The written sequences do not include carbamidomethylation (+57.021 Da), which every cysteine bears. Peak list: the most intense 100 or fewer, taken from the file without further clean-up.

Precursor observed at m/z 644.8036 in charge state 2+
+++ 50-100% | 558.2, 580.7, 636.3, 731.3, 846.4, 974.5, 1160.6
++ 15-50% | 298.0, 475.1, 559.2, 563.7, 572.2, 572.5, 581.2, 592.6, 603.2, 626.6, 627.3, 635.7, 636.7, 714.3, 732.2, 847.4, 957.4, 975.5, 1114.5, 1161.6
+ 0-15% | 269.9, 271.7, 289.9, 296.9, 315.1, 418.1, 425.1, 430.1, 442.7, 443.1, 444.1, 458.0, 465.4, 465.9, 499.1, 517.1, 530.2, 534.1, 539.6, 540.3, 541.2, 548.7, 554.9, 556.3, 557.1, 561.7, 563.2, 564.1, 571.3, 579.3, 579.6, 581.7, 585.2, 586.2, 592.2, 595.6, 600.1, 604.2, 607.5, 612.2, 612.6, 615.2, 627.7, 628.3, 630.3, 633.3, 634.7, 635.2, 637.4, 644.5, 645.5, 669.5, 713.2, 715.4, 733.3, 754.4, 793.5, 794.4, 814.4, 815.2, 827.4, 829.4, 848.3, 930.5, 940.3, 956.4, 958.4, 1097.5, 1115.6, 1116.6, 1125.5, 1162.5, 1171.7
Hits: {"KWQDQQGQDR": 0.99}
Mods: none
Molecular formula: C53H81N19O19
Monoisotopic mass: 1287.5956 Da
Precursor mass error: -2.3 ppm
Precursor neutral mass: 1287.593 Da
Stretches of unproven order: Q8-D9
Fragment assignments: 418.1 y3 | 475.1 y4 | 603.2 y5 | 731.3 y6 | 846.4 y7 | 974.5 y8 | 1160.6 y9 | 580.7 y9^2 | 315.1 b2 | 558.2 b4 | 814.4 b6 | 1114.5 b9 | 585.2 y5-H2O | 714.3 y6-NH3 | 829.4 y7-NH3 | 956.4 y8-H2O | 957.4 y8-NH3 | 540.3 b4-H2O | 541.2 b4-NH3 | 1097.5 b9-NH3 | 530.2 a4 | 636.3 parent-H2O^2 | 636.7 parent-NH3^2 | 559.2 b4 M+1 | 604.2 y5 M+1 | 715.4 y6-NH3 M+1 | 732.2 y6 M+1 | 847.4 y7 M+1 | 958.4 y8-NH3 M+1 | 975.5 y8 M+1 | 1115.6 b9 M+1 | 1161.6 y9 M+1

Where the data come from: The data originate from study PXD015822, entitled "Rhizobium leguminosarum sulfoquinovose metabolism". The sample was taken from Rhizobium cf. leguminosarum. Whole-cell lysates in SDS buffer, acetone precipitation, urea/thiourea resuspension, TCEP reduction, chloroacetamide alkylation, overnight trypsin digestion, C18 StageTip cleanup; label-free DDA on LTQ Orbitrap Elite. Conditions of this sample: material: whole cell lysate; treatment: sulfoquinovose. The peptides result from digestion with trypsin. Spectra from LTQ Orbitrap Elite, fragmentation method CID. MS2 resolution: low (0.5 m/z tolerance).